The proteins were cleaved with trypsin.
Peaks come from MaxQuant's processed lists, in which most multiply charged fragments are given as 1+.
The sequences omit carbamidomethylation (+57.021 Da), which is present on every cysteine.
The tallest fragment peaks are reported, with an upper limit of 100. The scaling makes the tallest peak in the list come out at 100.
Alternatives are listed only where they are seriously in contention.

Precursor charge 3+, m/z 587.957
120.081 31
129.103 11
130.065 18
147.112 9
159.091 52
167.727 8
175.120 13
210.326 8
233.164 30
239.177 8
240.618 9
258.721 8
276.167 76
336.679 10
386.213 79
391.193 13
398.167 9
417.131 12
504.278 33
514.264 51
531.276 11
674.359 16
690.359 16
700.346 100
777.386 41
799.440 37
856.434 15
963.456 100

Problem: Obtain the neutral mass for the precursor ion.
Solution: 1760.849 Da, which is the difference m/z − 1.00728 multiplied by 3.

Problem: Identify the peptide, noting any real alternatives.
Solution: RLDEWVGESWLDTR (99%)

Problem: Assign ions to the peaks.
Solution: imm. W at 159.091 | y1+ at 175.120 | y2+ at 276.167 | y5-H2O++ at 336.679 | y3+ at 391.193 | y4+ at 504.278 | b4+ at 514.264 | y5+ at 690.359 | b5+ at 700.346 | y6+ at 777.386 | b7+ at 856.434 | y8+ at 963.456